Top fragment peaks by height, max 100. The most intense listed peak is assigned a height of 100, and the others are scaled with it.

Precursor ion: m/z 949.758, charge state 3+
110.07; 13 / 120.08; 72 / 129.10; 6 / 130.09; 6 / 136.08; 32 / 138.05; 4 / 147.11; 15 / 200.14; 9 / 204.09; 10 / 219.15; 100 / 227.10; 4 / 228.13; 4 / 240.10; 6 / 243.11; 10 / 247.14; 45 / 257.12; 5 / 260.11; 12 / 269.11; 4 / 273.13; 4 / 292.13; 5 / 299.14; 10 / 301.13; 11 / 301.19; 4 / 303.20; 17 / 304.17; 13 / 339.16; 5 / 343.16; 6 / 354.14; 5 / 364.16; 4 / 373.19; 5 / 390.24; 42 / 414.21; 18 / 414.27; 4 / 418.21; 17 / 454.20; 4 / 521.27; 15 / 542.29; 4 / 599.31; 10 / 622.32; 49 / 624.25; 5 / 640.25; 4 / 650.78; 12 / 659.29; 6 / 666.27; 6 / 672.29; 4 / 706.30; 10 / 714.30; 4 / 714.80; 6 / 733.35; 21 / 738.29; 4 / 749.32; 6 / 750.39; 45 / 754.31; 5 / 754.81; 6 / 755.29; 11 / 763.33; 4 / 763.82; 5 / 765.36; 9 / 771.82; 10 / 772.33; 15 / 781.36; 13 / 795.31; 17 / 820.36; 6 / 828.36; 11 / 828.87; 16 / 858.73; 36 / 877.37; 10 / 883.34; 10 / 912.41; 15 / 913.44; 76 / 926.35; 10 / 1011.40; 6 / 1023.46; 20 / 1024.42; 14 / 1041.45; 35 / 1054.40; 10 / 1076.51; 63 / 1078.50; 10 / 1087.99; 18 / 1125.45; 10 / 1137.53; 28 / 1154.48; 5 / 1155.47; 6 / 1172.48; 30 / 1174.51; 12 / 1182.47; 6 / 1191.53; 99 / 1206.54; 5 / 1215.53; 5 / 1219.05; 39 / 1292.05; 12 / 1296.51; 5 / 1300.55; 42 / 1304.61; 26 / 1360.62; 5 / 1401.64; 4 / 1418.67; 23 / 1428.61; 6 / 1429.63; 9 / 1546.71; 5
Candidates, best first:
- FVGNPEHMEMQQNLDYYQTMSGVK with an M+1 precursor, probable, 90%
PTMs: none
Formula: C123H184N32O40S3
Calculated monoisotopic mass: 2845.2510 Da
Matched intensity: 75%
Cleavages seen: 19 of 23
Source protein: Prolyl 3-hydroxylase 1 (P3H1, Q32P28)
Position in protein: 170-193
Neutral mass: 2846.252 Da (M+1 peak)
Residues whose order the peaks leave open: F1-V2, P5-H7, G22-V23
Interpreted peaks:
147.11: y1
303.20: y3
390.24: y4
521.27: y5
622.32: y6
750.39: y7
913.44: y8
1076.51: y9
1191.53: y10
1304.61: y11
1418.67: y12
1546.71: y13
247.14: b2
304.17: b3
418.21: b4
781.36: b7
912.41: b8
1041.45: b9
1172.48: b10
1300.55: b11
650.78: b11++
1428.61: b12
714.80: b12++
771.82: b13++
828.36: b14++
129.10: y1-H2O
130.09: y1-NH3
733.35: y7-NH3
1174.51: y10-NH3
1401.64: y12-NH3
765.36: y13-NH3++
1206.54: y20-NH3++
1024.42: b9-NH3
1154.48: b10-H2O
1155.47: b10-NH3
706.30: b12-NH3++
763.33: b13-NH3++
877.37: b15-NH3++
1292.05: b22-H2O++
219.15: a2
200.14: int NL-CO
227.10: int PE
228.13: int NL
243.11: int QN
257.12: int QQ
260.11: int MQ
269.11: int HM
292.13: int YQ
343.16: int NLD
364.16: int PEH
624.25: int PEHME
110.07: immonium H
120.08: immonium F
136.08: immonium Y
772.33: b13++ iso1
828.87: b14++ iso1
1429.63: b12 iso1

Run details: The specimen is from Homo sapiens. Fragmentation technique: HCD.